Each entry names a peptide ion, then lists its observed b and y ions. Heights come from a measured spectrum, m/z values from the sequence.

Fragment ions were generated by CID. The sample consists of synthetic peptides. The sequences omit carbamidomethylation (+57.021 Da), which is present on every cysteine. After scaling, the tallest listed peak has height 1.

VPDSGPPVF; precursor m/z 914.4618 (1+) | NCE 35
#1 265.155, 0.004 y2
#2 312.155, 0.023 b3
#3 362.207, 0.058 y3
#4 399.187, 0.014 b4
#5 456.209, 0.019 b5
#6 459.260, 1.000 y4
#7 516.282, 0.120 y5
#8 553.262, 0.086 b6
#9 603.314, 0.061 y6
#10 650.314, 0.136 b7
#11 718.341, 0.038 y7
#12 749.383, 0.654 b8
#13 815.393, 0.308 y8

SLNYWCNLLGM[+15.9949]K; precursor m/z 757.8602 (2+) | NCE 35
#1 294.148, 0.034 y2
#2 315.166, 0.108 b3
#3 346.194, 0.004 y6 2+
#4 351.170, 0.417 y3
#5 426.209, 0.002 y7 2+
#6 464.254, 0.302 y4
#7 478.230, 0.207 b4
#8 519.249, 0.059 y8 2+
#9 577.338, 0.090 y5
#10 600.781, 0.067 y9 2+
#11 657.802, 0.746 y10 2+
#12 664.309, 0.160 b5
#13 691.381, 0.363 y6
#14 714.344, 0.044 y11 2+
#15 824.340, 0.092 b6
#16 851.411, 0.875 y7
#17 938.383, 0.027 b7
#18 1037.491, 1.000 y8
#19 1051.467, 0.094 b8
#20 1164.551, 0.171 b9
#21 1200.554, 0.303 y9
#22 1221.572, 0.022 b10
#23 1314.597, 0.095 y10
#24 1368.608, 0.073 b11
#25 1427.681, 0.001 y11

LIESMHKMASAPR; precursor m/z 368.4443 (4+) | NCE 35
#1 136.589, 0.007 y2 2+
#2 172.108, 0.002 y3 2+
#3 175.119, 0.007 y1
#4 215.624, 0.019 y4 2+
#5 227.175, 0.097 b2
#6 251.143, 0.003 y5 2+
#7 254.143, 0.007 y7 3+
#8 272.172, 0.068 y2
#9 280.486, 0.001 b7 3+
#10 299.829, 0.013 y8 3+
#11 316.663, 0.006 y6 2+
#12 324.166, 0.006 b8 3+
#13 343.209, 0.028 y3
#14 343.509, 0.028 y9 3+
#15 347.846, 0.008 b9 3+
#16 356.178, 0.015 b6 2+
#17 356.218, 0.015 b3
#18 372.520, 0.017 y10 3+
#19 380.710, 0.024 y7 2+
#20 400.535, 0.029 b11 3+
#21 415.534, 1.000 y11 3+
#22 420.226, 0.005 b7 2+
#23 430.241, 0.042 y4
#24 432.886, 0.001 b12 3+
#25 443.250, 0.010 b4
#26 449.240, 0.053 y8 2+
#27 501.278, 0.028 y5
#28 514.760, 0.023 y9 2+
#29 521.265, 0.005 b9 2+
#30 558.276, 0.123 y10 2+
#31 564.781, 0.002 b10 2+
#32 574.291, 0.001 b5
#33 600.299, 0.004 b11 2+
#34 622.797, 0.022 y11 2+
#35 632.318, 0.011 y6
#36 679.339, 0.001 y12 2+
#37 711.349, 0.001 b6
#38 760.413, 0.001 y7
#39 839.444, 0.001 b7
#40 897.472, 0.001 y8

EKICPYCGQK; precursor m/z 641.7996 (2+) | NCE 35
#1 258.145, 0.071 b2
#2 275.171, 0.008 y2
#3 314.660, 0.001 b5 2+
#4 328.147, 0.001 y5 2+
#5 332.193, 0.040 y3
#6 371.229, 0.227 b3
#7 376.673, 0.002 y6 2+
#8 396.191, 0.004 b6 2+
#9 456.689, 0.025 y7 2+
#10 476.207, 0.002 b7 2+
#11 492.223, 0.086 y4
#12 504.717, 0.003 b8 2+
#13 513.231, 0.263 y8 2+
#14 531.260, 0.113 b4
#15 568.747, 0.013 b9 2+
#16 628.312, 0.003 b5
#17 655.287, 0.034 y5
#18 752.340, 1.000 y6
#19 791.376, 0.014 b6
#20 912.370, 0.728 y7
#21 951.406, 0.017 b7
#22 1008.428, 0.019 b8
#23 1025.454, 0.474 y8
#24 1136.486, 0.052 b9
#25 1153.549, 0.001 y9

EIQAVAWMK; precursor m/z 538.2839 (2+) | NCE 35
#1 243.134, 0.162 b2
#2 268.138, 0.004 y4 2+
#3 278.153, 1.000 y2
#4 353.191, 0.561 y6 2+
#5 371.193, 0.152 b3
#6 417.221, 0.511 y7 2+
#7 442.230, 0.132 b4
#8 464.233, 0.841 y3
#9 473.763, 0.072 y8 2+
#10 535.270, 0.047 y4
#11 612.335, 0.175 b6
#12 634.338, 0.663 y5
#13 705.375, 0.847 y6
#14 798.414, 0.081 b7
#15 833.434, 0.681 y7
#16 929.455, 0.123 b8
#17 946.518, 0.024 y8

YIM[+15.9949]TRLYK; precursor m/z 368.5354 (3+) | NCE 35
#1 147.113, 0.031 y1
#2 212.134, 0.001 y3 2+
#3 277.155, 0.085 b2
#4 290.184, 0.009 y4 2+
#5 310.176, 0.009 y2
#6 340.708, 0.056 y5 2+
#7 341.173, 0.032 b5 2+
#8 397.715, 0.005 b6 2+
#9 414.226, 1.000 y6 2+
#10 423.260, 0.014 y3
#11 424.190, 0.009 b3
#12 470.768, 0.368 y7 2+
#13 479.247, 0.007 b7 2+
#14 579.361, 0.002 y4
#15 680.409, 0.003 y5
#16 681.339, 0.017 b5
#17 794.423, 0.009 b6
#18 827.444, 0.001 y6

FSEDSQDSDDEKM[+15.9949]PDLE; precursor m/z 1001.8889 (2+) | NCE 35
#1 364.150, 0.018 b3
#2 376.171, 0.007 y3
#3 473.224, 0.789 y4
#4 479.177, 0.141 b4
#5 554.229, 0.011 y9 2+
#6 566.209, 0.055 b5
#7 620.260, 0.206 y5
#8 655.259, 0.007 y11 2+
#9 692.263, 0.012 b12 2+
#10 694.268, 0.102 b6
#11 748.355, 0.427 y6
#12 765.780, 0.105 b13 2+
#13 809.295, 0.259 b7
#14 814.307, 0.045 b14 2+
#15 820.317, 0.045 y14 2+
#16 871.820, 0.628 b15 2+
#17 877.397, 0.287 y7
#18 884.839, 0.119 y15 2+
#19 896.327, 0.272 b8
#20 928.355, 1.000 y16 2+
#21 928.362, 1.000 b16 2+
#22 992.424, 0.166 y8
#23 1011.354, 0.081 b9
#24 1107.451, 0.184 y9
#25 1126.381, 0.256 b10
#26 1194.483, 0.424 y10
#27 1255.423, 0.272 b11
#28 1309.510, 0.391 y11
#29 1383.518, 0.400 b12
#30 1437.569, 0.056 y12
#31 1524.601, 0.208 y13
#32 1530.554, 0.948 b13
#33 1627.606, 0.005 b14
#34 1639.628, 0.083 y14
#35 1742.633, 0.058 b15
#36 1768.670, 0.004 y15

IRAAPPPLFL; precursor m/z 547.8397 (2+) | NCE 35
#1 255.163, 0.006 b5 2+
#2 270.192, 0.005 b2
#3 279.170, 0.190 y2
#4 303.690, 0.029 b6 2+
#5 341.230, 0.003 b3
#6 352.216, 0.060 b7 2+
#7 392.254, 0.001 y3
#8 408.758, 0.160 b8 2+
#9 412.267, 0.147 b4
#10 482.292, 1.000 b9 2+
#11 489.307, 0.013 y4
#12 491.298, 0.005 y9 2+
#13 509.319, 0.029 b5
#14 586.360, 0.025 y5
#15 606.372, 0.013 b6
#16 683.413, 0.124 y6
#17 703.425, 0.006 b7
#18 754.450, 0.002 y7
#19 816.509, 0.426 b8
#20 825.487, 0.005 y8
#21 963.577, 0.031 b9
#22 981.588, 0.002 y9

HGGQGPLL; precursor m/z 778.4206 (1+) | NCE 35
#1 245.186, 0.018 y2
#2 252.109, 0.025 b3
#3 342.239, 0.229 y3
#4 380.168, 0.330 b4
#5 399.260, 0.351 y4
#6 437.189, 0.366 b5
#7 527.319, 0.141 y5
#8 534.242, 0.034 b6
#9 584.340, 0.590 y6
#10 641.362, 0.262 y7
#11 647.326, 1.000 b7

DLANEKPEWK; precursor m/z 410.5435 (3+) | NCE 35
#1 147.113, 0.019 y1
#2 167.100, 0.001 y2 2+
#3 229.118, 1.000 b2
#4 280.147, 0.153 y4 2+
#5 300.155, 0.099 b3
#6 333.192, 0.253 y2
#7 336.172, 0.036 b6 2+
#8 344.195, 0.077 y5 2+
#9 414.198, 0.004 b4
#10 449.219, 0.074 b8 2+
#11 462.235, 0.023 y3
#12 465.738, 0.880 y7 2+
#13 542.259, 0.022 b9 2+
#14 543.241, 0.035 b5
#15 557.798, 0.077 y9 2+
#16 559.287, 0.302 y4
#17 671.336, 0.018 b6
#18 687.382, 0.010 y5
#19 768.389, 0.001 b7
#20 816.425, 0.007 y6
#21 897.431, 0.001 b8